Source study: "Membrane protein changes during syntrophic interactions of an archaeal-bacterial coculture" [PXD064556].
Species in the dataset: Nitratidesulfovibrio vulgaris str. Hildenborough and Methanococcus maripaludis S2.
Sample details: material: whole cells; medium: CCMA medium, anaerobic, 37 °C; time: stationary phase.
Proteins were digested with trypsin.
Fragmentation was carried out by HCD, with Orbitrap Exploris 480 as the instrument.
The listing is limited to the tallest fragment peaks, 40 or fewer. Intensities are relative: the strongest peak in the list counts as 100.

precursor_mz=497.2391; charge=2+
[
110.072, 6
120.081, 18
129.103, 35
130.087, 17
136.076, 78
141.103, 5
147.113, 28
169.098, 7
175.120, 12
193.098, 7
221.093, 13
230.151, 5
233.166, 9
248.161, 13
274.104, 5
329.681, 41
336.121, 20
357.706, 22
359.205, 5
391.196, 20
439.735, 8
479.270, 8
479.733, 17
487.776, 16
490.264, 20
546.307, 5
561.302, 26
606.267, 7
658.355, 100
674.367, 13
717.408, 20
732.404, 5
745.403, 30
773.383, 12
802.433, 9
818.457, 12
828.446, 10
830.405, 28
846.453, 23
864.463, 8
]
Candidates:
#1 YGDPAVSER (almost certain, 99%)
Mods: none
Formula: C42H64N12O16
Calculated mass: 992.4563 Da
Precursor error: +7.4 ppm
Intensity explained: 52%
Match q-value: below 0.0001
Protein match: TPR domain protein (DVU_1578, Q72BQ6)
Protein's organism: Nitratidesulfovibrio vulgaris
Observed mass: 992.464 Da
Marked peaks: y1 175.12, y3 391.20, y4 490.26, y5 561.30, y6 658.36, y6^2 329.68, y7 773.38, y8 830.41, b2 221.09, b3 336.12, a2 193.10, PA-CO internal 141.10, PA internal 169.10, immonium Y 136.08